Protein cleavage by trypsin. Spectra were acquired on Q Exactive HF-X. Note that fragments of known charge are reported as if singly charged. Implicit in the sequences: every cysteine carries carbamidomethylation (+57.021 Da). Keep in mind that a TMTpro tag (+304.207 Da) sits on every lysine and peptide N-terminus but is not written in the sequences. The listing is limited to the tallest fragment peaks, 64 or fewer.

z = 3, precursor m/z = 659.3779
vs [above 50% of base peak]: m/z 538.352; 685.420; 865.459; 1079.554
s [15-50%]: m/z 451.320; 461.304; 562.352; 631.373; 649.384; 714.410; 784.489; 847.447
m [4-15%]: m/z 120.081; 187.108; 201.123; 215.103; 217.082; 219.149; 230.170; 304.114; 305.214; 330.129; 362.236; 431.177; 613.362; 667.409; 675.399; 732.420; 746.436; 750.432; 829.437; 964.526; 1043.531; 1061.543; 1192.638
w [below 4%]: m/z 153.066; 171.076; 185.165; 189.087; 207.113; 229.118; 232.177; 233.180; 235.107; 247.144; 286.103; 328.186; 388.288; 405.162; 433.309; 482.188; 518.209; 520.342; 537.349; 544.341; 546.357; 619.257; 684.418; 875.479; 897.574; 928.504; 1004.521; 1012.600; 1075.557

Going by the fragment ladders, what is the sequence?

Precursor m/z = 659.3779, charge = 3+, neutral mass = 1975.112 Da.

y ladder from the C-terminus, baseline water + proton = 19.018:
y1 451.320: +432.302 = K(+304.21)
y2 538.352: +87.032 = S
y3 685.420: +147.068 = F
y4 784.489: +99.069 = V
y5 897.574: +113.085 = L/I
y6 1012.600: +115.026 = D
From the last y ion up to MH+: 963.52 = a gap (residues unknown)

b series, N-terminal end first, starting from the mass of a proton (1.007):
b1 362.236: +361.229 = G with the terminal +304.21
b2 461.304: +99.068 = V
b3 562.352: +101.048 = T
b4 649.384: +87.032 = S
b5 750.432: +101.048 = T
b6 865.459: +115.027 = D
b7 964.526: +99.067 = V
b8 1079.554: +115.028 = D
b9 1192.638: +113.084 = L/I

The matched peptide is GVTSTDVDIVFSK, calculated mass 1975.112 Da. Caveat: nothing in these steps tells L from I.

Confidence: 0.99
Fragment ions:
451.32 → y1
538.35 → y2
685.42 → y3
784.49 → y4
897.57 → y5
1012.60 → y6
362.24 → b1
461.30 → b2
562.35 → b3
649.38 → b4
750.43 → b5
865.46 → b6
964.53 → b7
1079.55 → b8
1192.64 → b9
520.34 → y2-H2O
667.41 → y3-H2O
544.34 → b3-H2O
631.37 → b4-H2O
732.42 → b5-H2O
847.45 → b6-H2O
1061.54 → b8-H2O
433.31 → a2
171.08 → TS-H2O internal
187.11 → DV-CO internal
189.09 → TS internal
201.12 → VT internal
207.11 → FS-CO internal
215.10 → DV internal
217.08 → TD internal
219.15 → VF-CO internal
229.12 → DI internal
235.11 → FS internal
247.14 → VF internal
286.10 → STD-H2O internal
304.11 → STD internal
328.19 → VDI internal
330.13 → DVD internal
405.16 → TSTD internal
431.18 → TDVD internal
120.08 → imm(F)
305.21 → intact tag